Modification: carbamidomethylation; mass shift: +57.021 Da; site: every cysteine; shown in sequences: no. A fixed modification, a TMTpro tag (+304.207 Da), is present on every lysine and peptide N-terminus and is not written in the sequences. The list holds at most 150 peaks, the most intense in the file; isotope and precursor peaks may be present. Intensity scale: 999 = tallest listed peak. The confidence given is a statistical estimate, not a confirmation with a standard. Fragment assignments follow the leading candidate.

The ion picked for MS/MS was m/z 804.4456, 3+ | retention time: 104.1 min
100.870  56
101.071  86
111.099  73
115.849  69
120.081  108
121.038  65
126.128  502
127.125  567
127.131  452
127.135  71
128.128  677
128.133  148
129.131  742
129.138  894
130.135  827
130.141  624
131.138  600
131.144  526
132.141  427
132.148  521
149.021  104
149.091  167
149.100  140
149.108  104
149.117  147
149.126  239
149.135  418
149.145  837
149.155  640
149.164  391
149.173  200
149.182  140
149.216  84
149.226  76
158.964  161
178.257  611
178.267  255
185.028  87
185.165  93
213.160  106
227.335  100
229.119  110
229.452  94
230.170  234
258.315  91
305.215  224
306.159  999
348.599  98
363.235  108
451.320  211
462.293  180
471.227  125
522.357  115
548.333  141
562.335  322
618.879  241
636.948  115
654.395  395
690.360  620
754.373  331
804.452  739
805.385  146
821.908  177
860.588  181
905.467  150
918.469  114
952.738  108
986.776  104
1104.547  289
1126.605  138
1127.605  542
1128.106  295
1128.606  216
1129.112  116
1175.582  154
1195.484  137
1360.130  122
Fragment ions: 306.159 y2 +MR; 690.360 y6; 918.469 y8 +ID; 1104.547 y9 +W; 1175.582 y10 +A; 462.293 b3²⁺ +AKD; 562.335 b5²⁺ +AE; 618.879 b6²⁺ +L; 654.395 b7²⁺ +A; 804.452 prec³⁺; 305.215 cleaved tag; 126.128 reporter; 127.125 reporter; 127.131 reporter; 127.135 reporter; 128.128 reporter; 128.133 reporter; 129.131 reporter; 129.138 reporter; 130.135 reporter; 130.141 reporter; 131.138 reporter; 131.144 reporter; 132.141 reporter; 132.148 reporter
Candidate: AKDAELAWIDGVLDMR (0.90)
PTMs: only the fixed ones | Chemical formula: C95[13C]14H177N23[15N]4O31S | Calculated monoisotopic mass: 2410.3176 Da | Precursor mass error: -1.1 ppm | Cleavages seen: 7 of 15 | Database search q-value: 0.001 | Protein match: Cleavage and polyadenylation specificity factor subunit 2 (Cpsf2, O35218) | Residues: 623-638 | Protein's organism: Mus musculus | Measured neutral mass: 2410.315 Da

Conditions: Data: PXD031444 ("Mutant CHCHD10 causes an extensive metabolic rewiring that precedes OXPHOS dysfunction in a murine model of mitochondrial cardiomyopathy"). The sample was prepared from Mus musculus. Experimental condition: material: heart. Proteins were subjected to digestion with trypsin. Acquired on Orbitrap Fusion Lumos with HCD.